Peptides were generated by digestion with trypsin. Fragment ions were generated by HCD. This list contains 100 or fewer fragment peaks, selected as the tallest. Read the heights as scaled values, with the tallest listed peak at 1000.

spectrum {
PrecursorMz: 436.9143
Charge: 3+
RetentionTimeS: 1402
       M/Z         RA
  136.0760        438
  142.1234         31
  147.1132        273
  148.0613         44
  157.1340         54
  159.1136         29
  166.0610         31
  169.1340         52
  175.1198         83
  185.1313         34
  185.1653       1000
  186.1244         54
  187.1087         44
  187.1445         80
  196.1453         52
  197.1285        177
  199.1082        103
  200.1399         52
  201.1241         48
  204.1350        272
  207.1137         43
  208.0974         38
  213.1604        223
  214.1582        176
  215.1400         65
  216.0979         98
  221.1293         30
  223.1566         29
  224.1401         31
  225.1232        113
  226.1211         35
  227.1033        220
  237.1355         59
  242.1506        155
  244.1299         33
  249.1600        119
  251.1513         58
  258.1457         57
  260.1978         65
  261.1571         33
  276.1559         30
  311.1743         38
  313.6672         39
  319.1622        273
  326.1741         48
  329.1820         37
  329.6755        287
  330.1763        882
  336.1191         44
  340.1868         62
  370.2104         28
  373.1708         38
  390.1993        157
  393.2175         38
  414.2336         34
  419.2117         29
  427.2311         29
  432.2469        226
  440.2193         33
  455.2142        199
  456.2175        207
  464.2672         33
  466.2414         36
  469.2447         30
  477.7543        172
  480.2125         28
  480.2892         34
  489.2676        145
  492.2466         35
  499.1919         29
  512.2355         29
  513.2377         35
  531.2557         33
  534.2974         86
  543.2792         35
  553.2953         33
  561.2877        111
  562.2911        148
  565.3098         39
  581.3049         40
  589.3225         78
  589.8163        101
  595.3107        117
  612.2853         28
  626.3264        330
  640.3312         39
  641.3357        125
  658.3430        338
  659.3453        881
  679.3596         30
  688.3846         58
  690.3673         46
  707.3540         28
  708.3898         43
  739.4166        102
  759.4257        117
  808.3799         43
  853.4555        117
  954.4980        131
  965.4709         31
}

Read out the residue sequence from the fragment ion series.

The precursor appears at m/z 436.9143 with charge 3+; its neutral mass is 1307.721 Da.

Take water plus a proton (19.018) as the start and read the y series from the C-terminus:
y1 147.1132: +128.0954 = K
y2 276.1559: +129.0427 = E
y3 390.1993: +114.0434 = N
y4 489.2676: +99.0683 = V
y5 626.3264: +137.0588 = H
y6 739.4166: +113.0902 = L/I
y7 853.4555: +114.0389 = N
y8 954.4980: +101.0425 = T
From the final y ion to the whole peptide (MH+): 354.23 = an unread stretch

These steps get as far as [354.23 Da]TNLHVNEK, leaving the gaps open. I and L are not distinguished.

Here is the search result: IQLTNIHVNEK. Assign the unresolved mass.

354.23 Da is IQL, whose residues add up to 354.227.
Calculated mass 1307.720 Da; observed 1307.721 Da.

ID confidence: 99%
Explained peaks:
m/z 626.33: y5
m/z 147.11: y1
m/z 214.16: a2
m/z 477.75: y8++
m/z 390.20: y3
m/z 242.15: b2
m/z 489.27: y4
m/z 954.50: y8
m/z 853.46: y7
m/z 225.12: b2-NH3
m/z 739.42: y6
m/z 589.82: y10-NH3++
m/z 534.30: y9++
m/z 589.32: y10-H2O++
m/z 258.15: y2-H2O
m/z 313.67: y5++
m/z 373.17: y3-NH3
m/z 311.17: internal LTN-H2O
m/z 329.18: internal LTN
m/z 466.24: internal TNIH
m/z 553.30: b5-NH3
m/z 224.14: b2-H2O
m/z 276.16: y2
m/z 469.24: y8-NH3++
m/z 427.23: y7++
m/z 370.21: y6++